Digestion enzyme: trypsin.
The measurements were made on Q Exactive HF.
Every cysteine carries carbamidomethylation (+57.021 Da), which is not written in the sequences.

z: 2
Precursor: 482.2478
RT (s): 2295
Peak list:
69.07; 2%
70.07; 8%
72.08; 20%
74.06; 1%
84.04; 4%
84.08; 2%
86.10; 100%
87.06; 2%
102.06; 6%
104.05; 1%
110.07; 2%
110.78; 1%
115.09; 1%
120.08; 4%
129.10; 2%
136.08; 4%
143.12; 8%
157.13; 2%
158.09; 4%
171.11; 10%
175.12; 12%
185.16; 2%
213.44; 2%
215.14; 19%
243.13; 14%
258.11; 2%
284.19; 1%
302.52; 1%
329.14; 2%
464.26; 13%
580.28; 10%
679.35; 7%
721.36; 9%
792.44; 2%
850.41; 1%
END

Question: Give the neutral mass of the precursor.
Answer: Neutral mass: 962.481 Da; formula: (m/z − 1.00728) × 2.

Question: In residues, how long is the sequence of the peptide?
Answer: The peptide has 9 residues.

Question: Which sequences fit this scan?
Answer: IEAADAAFR [near certain, 98%]

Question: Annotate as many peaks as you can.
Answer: [(84.04, "immonium E-H2O"), (86.10, "immonium L/I"), (102.06, "immonium E"), (120.08, "immonium F"), (158.09, "y1-NH3+"), (175.12, "y1+"), (215.14, "a2+"), (243.13, "b2+"), (258.11, "internal-AAD"), (329.14, "internal-AADA"), (464.26, "y4+"), (721.36, "y7+"), (850.41, "y8+")]

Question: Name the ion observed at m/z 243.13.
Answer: The peak at m/z 243.13 is the ion b2+, which here means the first 2 residues (IE), charge 1+.

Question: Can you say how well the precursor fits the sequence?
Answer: Calculated m/z 482.2483 implies an error of -1.1 ppm.

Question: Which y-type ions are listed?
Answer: y1, y4, y7 and y8.

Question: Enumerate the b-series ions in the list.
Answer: b2.